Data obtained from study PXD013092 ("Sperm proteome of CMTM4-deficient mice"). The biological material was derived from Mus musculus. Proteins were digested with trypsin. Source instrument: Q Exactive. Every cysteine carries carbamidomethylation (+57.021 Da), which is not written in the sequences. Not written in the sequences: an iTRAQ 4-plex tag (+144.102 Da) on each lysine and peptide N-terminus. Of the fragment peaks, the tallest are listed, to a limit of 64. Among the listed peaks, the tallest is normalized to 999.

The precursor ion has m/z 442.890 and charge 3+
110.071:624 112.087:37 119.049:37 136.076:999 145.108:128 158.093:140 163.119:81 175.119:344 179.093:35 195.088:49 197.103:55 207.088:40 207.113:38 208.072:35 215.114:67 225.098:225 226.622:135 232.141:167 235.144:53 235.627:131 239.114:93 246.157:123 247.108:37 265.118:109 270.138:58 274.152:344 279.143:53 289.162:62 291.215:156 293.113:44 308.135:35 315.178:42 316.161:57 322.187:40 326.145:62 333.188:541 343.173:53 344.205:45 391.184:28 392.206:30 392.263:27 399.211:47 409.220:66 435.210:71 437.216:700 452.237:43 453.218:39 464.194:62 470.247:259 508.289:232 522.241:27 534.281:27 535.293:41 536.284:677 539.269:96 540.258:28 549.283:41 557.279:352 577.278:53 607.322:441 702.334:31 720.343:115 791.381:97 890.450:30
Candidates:
1. EYVAYSHTGR 99%
Calculated mass: 1325.6486 Da; Source protein: Endoplasmic reticulum-Golgi intermediate compartment protein 1 (Ergic1, Q9DC16); Location: 215-224; Species: Mus musculus; Order not fixed by the main ion series: none
Fragment matches: y1 +R at 175.12; y2 +G at 232.14; y3 +T at 333.19; y4 +H at 470.25; y4^2+ at 235.63; y5 +S at 557.28; y5^2+ at 279.14; y6 +Y at 720.34; y7 +A at 791.38; y8 +V at 890.45; b1 +E at 274.15; b2 +Y at 437.22; b3 +V at 536.28; b4 +A at 607.32; y1-17 at 158.09; y2-17 at 215.11; y3-18 at 315.18; y3-17 at 316.16; y4-18 at 452.24; y4-17 at 453.22; y4-18^2+ at 226.62; y5-18 at 539.27; y5-17 at 540.26; y5-18^2+ at 270.14; y6-18 at 702.33; a1 at 246.16; a2 at 409.22; a3 at 508.29; int(SH-28) at 197.10; int(SH-18) at 207.09; int(SH) at 225.10; int(HT) at 239.11; int(SHT-18) at 308.14; int(SHT) at 326.15; imm. H at 110.07; imm. R-17 at 112.09; imm. Y at 136.08; tag ion at 145.11